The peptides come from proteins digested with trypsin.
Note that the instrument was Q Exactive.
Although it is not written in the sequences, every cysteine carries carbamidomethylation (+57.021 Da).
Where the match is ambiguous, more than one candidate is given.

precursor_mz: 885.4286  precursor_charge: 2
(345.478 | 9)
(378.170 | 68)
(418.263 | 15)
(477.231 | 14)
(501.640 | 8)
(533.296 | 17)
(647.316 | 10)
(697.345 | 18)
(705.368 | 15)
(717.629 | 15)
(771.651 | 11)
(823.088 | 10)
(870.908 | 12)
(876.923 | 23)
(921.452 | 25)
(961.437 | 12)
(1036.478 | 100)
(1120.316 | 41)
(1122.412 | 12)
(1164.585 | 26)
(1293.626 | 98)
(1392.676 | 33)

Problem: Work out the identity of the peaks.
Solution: 418.263 y4; 533.296 y5; 705.368 y7; 921.452 y9; 1036.478 y10; 1164.585 y11; 1293.626 y12; 647.316 y12^2+; 1392.676 y13; 378.170 b3; 477.231 b4; 876.923 precursor-NH3^2+

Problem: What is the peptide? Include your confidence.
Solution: DYVVEKN(deam)SETADTLGK (confident, 98%)

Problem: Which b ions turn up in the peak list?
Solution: b3 and b4.

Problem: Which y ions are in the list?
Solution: y4, y5, y7, y9, y10, y11, y12 and y13.

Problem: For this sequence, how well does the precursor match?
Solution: The calculated m/z equals 885.4256; accordingly, the error equals +3.4 ppm.

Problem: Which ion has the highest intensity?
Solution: Ion: y10. m/z: 1036.478. Corresponds to the last 10 residues (NSETADTLGK), charge 1+.